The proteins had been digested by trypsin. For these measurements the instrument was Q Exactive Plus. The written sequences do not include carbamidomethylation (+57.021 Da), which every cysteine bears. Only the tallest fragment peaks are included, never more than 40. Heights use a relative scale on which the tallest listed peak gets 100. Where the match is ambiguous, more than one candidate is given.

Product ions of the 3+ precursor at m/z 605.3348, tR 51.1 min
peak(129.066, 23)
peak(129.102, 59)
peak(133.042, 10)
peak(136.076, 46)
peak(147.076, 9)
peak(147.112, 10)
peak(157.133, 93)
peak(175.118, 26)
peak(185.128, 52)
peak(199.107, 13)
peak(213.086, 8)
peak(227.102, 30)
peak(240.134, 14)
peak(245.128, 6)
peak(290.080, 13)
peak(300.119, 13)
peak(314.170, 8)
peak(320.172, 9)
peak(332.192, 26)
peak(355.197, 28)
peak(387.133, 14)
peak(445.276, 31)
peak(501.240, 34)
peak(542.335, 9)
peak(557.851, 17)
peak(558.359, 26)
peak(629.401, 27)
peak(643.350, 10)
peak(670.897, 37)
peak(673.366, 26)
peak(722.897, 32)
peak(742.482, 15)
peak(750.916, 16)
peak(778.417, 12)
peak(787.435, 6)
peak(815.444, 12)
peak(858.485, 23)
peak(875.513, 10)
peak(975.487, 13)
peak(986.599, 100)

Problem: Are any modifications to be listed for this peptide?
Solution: No reportable modification.

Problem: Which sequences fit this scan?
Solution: ALECPEKPFLAILGGAK
Match probability: 0.99
Other candidates: -

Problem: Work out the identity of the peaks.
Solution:
ion	m/z
internal-GA	129.066
y1-H2O	129.102
C(cam) immonium	133.042
y1	147.112
a2	157.133
b2	185.128
internal-PE-CO	199.107
internal-PE	227.102
internal-PF	245.128
internal-EC	290.080
b3	314.170
y4	332.192
internal-PEK	355.197
internal-ECP	387.133
y5	445.276
internal-PFLAI	542.335
y11++	557.851
y6	558.359
y7	629.401
y13++	670.897
y8	742.482
y14++	750.916
y15++	815.444
y10	986.599

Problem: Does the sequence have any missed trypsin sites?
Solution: It has none.

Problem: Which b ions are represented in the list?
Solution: b2 and b3.

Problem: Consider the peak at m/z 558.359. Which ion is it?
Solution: The peak at m/z 558.359 belongs to y6, i.e. the last 6 residues (ILGGAK), charge 1+.